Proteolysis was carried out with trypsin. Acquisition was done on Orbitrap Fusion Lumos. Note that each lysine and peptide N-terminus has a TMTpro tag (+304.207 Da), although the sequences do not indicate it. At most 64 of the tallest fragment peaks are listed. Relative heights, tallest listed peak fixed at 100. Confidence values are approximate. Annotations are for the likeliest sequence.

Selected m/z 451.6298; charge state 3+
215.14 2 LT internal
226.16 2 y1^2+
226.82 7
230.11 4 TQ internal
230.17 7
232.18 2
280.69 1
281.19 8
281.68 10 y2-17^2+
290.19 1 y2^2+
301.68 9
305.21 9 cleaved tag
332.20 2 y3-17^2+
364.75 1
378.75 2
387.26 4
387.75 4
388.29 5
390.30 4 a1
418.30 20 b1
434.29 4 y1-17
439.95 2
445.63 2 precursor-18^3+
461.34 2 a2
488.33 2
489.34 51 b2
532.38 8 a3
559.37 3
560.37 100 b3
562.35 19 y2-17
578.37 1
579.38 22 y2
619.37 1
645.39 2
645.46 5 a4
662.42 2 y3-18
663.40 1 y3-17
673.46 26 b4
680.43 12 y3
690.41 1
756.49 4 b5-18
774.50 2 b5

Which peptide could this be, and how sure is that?
LAALTQK
Chance of being right: 99%

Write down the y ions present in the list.
y1, y2 and y3.